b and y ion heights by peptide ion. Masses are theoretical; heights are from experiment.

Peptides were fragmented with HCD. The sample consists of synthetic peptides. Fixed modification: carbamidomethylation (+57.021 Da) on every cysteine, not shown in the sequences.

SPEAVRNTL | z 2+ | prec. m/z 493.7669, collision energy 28
    132.102; 4 (y1)
    185.092; 31 (b2)
    233.150; 4 (y2)
    314.135; 19 (b3)
    377.696; 3 (b7^2)
    385.172; 10 (b4)
    428.220; 12 (b8^2)
    450.251; 100 (y8^2)
    484.240; 3 (b5)
    503.294; 18 (y4)
    602.362; 28 (y5)
    640.341; 3 (b6)
    673.399; 51 (y6)
    754.384; 4 (b7)
    802.442; 51 (y7)
    855.432; 3 (b8)
    899.495; 4 (y8)

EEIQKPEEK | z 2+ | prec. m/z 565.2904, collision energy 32
    147.113; 19 (y1)
    259.092; 52 (b2)
    276.155; 22 (y2)
    436.248; 23 (y7^2)
    500.769; 12 (y8^2)
    502.251; 100 (y4)
    630.346; 57 (y5)
    758.404; 35 (y6)
    871.488; 30 (y7)

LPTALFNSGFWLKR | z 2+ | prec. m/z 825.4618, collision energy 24
    175.119; 27 (y1)
    211.144; 12 (b2)
    303.214; 9 (y2)
    312.192; 9 (b3)
    383.229; 40 (b4)
    416.298; 9 (y3)
    496.313; 35 (b5)
    577.809; 3 (y9^2)
    602.377; 11 (y4)
    634.351; 9 (y10^2)
    643.381; 23 (b6)
    669.870; 14 (y11^2)
    720.393; 29 (y12^2)
    749.446; 4 (y5)
    757.424; 10 (b7)
    768.920; 100 (y13^2)
    806.467; 18 (y6)
    893.499; 26 (y7)
    1007.542; 55 (y8)
    1048.546; 3 (b10)
    1154.611; 80 (y9)
    1234.625; 3 (b11)
    1267.695; 27 (y10)
    1338.732; 12 (y11)
    1347.710; 2 (b12)
    1439.779; 13 (y12)

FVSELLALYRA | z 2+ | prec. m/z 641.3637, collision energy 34
    246.156; 5 (y2)
    247.144; 28 (b2)
    334.176; 6 (b3)
    409.219; 11 (y3)
    463.219; 5 (b4)
    522.303; 20 (y4)
    576.303; 3 (b5)
    593.341; 43 (y5)
    689.387; 1 (b6)
    706.425; 44 (y6)
    819.509; 27 (y7)
    948.551; 12 (y8)
    1035.583; 100 (y9)
    1036.571; 33 (b9)
    1134.652; 5 (y10)

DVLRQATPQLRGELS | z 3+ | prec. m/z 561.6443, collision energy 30
    106.050; 32 (y1)
    215.103; 20 (b2)
    219.134; 10 (y2)
    306.677; 5 (b5^2)
    342.195; 13 (b6^2)
    392.719; 18 (b7^2)
    441.246; 8 (b8^2)
    450.251; 78 (y8^2)
    484.288; 6 (b4)
    500.775; 2 (y9^2)
    505.275; 2 (b9^2)
    561.299; 32 (y5)
    561.817; 10 (b10^2)
    612.346; 10 (b5)
    639.867; 5 (b11^2)
    668.378; 3 (b12^2)
    674.383; 24 (y6)
    678.373; 8 (y12^2)
    683.383; 39 (b6)
    732.900; 100 (b13^2)
    734.915; 40 (y13^2)
    784.431; 58 (b7)
    789.442; 56 (b14^2)
    802.442; 17 (y7)
    881.484; 6 (b8)
    899.495; 89 (y8)
    1000.542; 3 (y9)
    1009.543; 2 (b9)